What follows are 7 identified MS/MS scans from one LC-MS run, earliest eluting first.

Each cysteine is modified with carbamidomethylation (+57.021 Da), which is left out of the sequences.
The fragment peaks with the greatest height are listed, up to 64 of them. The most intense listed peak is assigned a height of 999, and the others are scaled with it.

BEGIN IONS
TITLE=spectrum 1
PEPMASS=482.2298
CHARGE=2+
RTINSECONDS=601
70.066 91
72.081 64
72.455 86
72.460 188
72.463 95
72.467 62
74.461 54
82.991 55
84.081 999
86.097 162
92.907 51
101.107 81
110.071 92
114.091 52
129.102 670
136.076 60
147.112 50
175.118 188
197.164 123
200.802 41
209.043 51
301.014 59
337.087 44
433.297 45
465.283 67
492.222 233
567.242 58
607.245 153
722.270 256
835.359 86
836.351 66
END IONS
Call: KIDDMGER - almost certain, 99%
Matched intensity: 49%
Bond coverage: 5 of 7
Organism: Nitrospira moscoviensis
Measured neutral mass: 962.445 Da
Explained peaks: {"84.081": "immonium K-NH3", "722.270": "y6", "492.222": "y4", "175.118": "y1", "86.097": "immonium L/I", "607.245": "y5", "835.359": "y7", "101.107": "a1"}

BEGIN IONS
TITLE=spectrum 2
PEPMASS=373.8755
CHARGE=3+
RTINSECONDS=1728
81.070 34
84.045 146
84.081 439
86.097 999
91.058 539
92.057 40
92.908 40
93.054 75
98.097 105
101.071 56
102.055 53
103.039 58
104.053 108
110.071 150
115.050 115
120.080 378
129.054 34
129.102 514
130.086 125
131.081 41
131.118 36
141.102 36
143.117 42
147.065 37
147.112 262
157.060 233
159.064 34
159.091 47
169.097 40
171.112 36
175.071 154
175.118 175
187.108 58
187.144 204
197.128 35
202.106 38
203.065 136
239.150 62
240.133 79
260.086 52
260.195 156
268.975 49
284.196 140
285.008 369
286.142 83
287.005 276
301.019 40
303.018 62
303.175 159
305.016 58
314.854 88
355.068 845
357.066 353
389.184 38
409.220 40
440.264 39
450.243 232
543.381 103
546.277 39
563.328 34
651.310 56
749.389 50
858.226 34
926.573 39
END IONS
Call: IKEGEIFQR - almost certain, 98%
Matched intensity: 30%
Bond coverage: 5 of 8
Organism: Nitrospira moscoviensis
Measured neutral mass: 1118.605 Da
Explained peaks: {"86.097": "immonium L/I", "84.081": "immonium K-NH3", "120.080": "immonium F", "450.243": "y3", "175.118": "y1", "303.175": "y2", "84.045": "immonium E-H2O", "101.071": "immonium Q", "102.055": "immonium E", "749.389": "y6", "409.220": "b7++", "563.328": "y4"}

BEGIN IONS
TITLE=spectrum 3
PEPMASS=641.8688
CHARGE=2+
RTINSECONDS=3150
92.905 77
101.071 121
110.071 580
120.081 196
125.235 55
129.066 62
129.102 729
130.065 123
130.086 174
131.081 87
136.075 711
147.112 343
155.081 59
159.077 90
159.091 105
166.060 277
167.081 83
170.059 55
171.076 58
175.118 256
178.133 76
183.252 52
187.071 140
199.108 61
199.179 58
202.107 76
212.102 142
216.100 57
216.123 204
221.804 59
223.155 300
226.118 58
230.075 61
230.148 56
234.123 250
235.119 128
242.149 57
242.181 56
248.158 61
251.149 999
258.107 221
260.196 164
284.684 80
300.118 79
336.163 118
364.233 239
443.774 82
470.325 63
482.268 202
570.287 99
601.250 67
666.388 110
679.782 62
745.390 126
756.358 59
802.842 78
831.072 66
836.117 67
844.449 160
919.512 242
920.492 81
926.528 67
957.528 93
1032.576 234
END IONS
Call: LHLGSVSESLLK - highly likely, 90%
Matched intensity: 37%
Bond coverage: 4 of 11
Organism: Nitrospira moscoviensis
Measured neutral mass: 1281.723 Da
Explained peaks: {"251.149": "b2", "129.102": "y1-H2O", "110.071": "immonium H", "147.112": "y1", "223.155": "a2", "919.512": "y9", "364.233": "b3", "130.086": "y1-NH3", "260.196": "y2"}

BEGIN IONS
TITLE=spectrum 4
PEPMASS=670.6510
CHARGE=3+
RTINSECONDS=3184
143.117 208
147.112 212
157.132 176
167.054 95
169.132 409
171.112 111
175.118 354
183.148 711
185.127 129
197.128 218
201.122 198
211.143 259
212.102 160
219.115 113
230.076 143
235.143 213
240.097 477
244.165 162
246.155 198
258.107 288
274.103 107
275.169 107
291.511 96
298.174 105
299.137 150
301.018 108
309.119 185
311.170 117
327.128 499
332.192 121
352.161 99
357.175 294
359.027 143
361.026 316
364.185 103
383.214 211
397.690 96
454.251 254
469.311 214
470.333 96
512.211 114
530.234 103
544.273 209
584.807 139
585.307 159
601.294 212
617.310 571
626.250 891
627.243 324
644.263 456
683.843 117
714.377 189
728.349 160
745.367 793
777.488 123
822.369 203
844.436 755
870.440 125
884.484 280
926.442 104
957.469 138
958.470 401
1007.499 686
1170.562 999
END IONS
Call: QQSADNPVYYVQYAHAR - almost certain, 99%
Matched intensity: 57%
Bond coverage: 10 of 16
Organism: Nitrospira moscoviensis
Measured neutral mass: 2008.931 Da
Explained peaks: {"1170.562": "y9", "626.250": "b6-H2O", "745.367": "y6", "844.436": "y7", "1007.499": "y8", "617.310": "y5", "327.128": "b3-NH3", "240.097": "b2-NH3", "644.263": "b6", "169.132": "int(PV-CO)", "175.118": "y1", "627.243": "b6-NH3", "454.251": "y4", "197.128": "int(PV)", "383.214": "y3", "822.369": "b8-H2O", "246.155": "y2", "212.102": "int(NP)", "728.349": "y6-NH3", "230.076": "int(DN)", "311.170": "int(NPV)", "683.843": "y11++", "512.211": "b5-H2O", "219.115": "y4-NH3++", "274.103": "int(SAD)"}

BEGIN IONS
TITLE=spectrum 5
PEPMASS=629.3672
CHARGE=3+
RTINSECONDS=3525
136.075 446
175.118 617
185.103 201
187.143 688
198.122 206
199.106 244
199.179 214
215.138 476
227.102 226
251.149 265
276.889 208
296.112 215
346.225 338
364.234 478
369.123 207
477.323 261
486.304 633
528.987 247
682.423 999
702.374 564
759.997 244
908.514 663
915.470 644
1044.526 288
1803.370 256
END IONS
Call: LIHLLMKEPEPVPITR - highly likely, 90%
Matched intensity: 62%
Bond coverage: 6 of 15
Organism: Nitrospira moscoviensis
Measured neutral mass: 1885.080 Da
Explained peaks: {"682.423": "y6", "187.143": "int(IT-CO)", "908.514": "y8", "486.304": "y4", "175.118": "y1", "364.234": "b3", "215.138": "int(IT)", "346.225": "b3-H2O", "251.149": "int(IH)", "477.323": "b4", "199.106": "int(EP-CO)", "227.102": "int(EP)", "199.179": "a2"}

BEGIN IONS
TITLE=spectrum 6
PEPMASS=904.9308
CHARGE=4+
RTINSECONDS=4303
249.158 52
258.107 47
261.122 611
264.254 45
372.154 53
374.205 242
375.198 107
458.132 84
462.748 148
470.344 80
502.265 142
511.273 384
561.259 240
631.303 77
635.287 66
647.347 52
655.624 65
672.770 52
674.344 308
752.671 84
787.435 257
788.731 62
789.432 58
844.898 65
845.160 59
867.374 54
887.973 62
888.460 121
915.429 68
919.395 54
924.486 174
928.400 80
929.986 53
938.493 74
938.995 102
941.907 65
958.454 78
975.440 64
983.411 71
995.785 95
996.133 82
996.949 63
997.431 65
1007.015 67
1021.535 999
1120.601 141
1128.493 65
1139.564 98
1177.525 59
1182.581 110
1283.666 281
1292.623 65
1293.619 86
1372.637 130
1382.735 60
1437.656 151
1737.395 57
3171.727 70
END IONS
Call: LEPYLQECGYSTYHTGPTHVYVPHLIGEEAR - almost certain, 99%
Matched intensity: 71%
Bond coverage: 16 of 30
Organism: Nitrospira moscoviensis
Measured neutral mass: 3615.694 Da
Explained peaks: {"1021.535": "y9", "261.122": "int(PY)", "511.273": "y9++", "674.344": "y6", "1283.666": "y11", "787.435": "y7", "374.205": "y10+++", "561.259": "y5", "924.486": "y8", "462.748": "y8++", "502.265": "y9-H2O++", "1120.601": "y10", "1372.637": "y24++", "1182.581": "y21++", "375.198": "y3", "938.995": "y17++ iso1", "958.454": "y25+++", "631.303": "int(PYLQE)", "938.493": "y17++", "915.429": "y24+++", "1007.015": "y18++", "941.907": "b16-NH3++", "1292.623": "y23++", "788.731": "y21+++", "887.973": "y16++", "1382.735": "y12", "929.986": "y17-NH3++", "647.347": "int(PHLIGE)", "258.107": "int(QE)"}

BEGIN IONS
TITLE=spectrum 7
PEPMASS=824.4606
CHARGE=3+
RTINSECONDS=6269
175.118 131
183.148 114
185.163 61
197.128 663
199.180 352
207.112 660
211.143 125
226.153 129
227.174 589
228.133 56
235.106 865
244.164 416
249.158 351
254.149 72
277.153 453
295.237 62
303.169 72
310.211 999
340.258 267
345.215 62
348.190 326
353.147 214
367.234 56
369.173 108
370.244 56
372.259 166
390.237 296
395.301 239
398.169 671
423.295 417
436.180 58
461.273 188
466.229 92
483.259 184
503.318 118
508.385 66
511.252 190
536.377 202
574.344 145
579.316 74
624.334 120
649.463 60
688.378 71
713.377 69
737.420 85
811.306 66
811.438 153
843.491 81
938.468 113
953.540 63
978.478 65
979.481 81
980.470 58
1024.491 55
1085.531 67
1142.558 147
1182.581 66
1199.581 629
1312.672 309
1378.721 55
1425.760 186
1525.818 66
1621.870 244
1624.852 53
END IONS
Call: YAYLILLPVLIGGFSYNAMKPK - almost certain, 99%
Matched intensity: 81%
Bond coverage: 15 of 21
Organism: Nitrospira moscoviensis
Measured neutral mass: 2470.360 Da
Explained peaks: {"310.211": "int(LPV)", "235.106": "b2", "398.169": "b3", "197.128": "int(PV)", "207.112": "a2", "1199.581": "y11", "227.174": "int(LI)", "277.153": "int(YL)", "423.295": "int(LLPV)", "244.164": "y2", "199.180": "int(LI-CO)", "249.158": "int(YL-CO)", "348.190": "int(AYL)", "1312.672": "y12", "390.237": "int(YLI)", "340.258": "int(LIL)", "1621.870": "y15", "511.252": "b4", "461.273": "int(AYLI)", "1425.760": "y13", "483.259": "a4", "372.259": "y3", "811.438": "y15++", "1142.558": "y10", "226.153": "y2-H2O", "211.143": "int(LP)", "624.334": "b5", "503.318": "int(YLIL)", "183.148": "int(LP-CO)", "938.468": "y8", "737.420": "b6", "688.378": "y6", "713.377": "y13++", "1085.531": "y9", "436.180": "int(SYNA)", "228.133": "int(IGG)"}

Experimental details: The biological source of the sample is Nitrospira moscoviensis. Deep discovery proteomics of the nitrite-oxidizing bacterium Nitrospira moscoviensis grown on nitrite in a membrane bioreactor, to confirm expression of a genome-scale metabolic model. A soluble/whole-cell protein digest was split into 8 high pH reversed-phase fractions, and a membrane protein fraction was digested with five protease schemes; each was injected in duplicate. The sample: run type: fraction series; strain: M-1; genome: NZ_CP011801.1; material: cells; medium: NOB mineral salts medium with nitrite; setting: membrane bioreactor, steady state; extract: soluble protein fraction, high pH reversed-phase fractionated; fraction: high pH fraction 8. Proteins were cut into peptides with trypsin. Spectrometer: Q Exactive.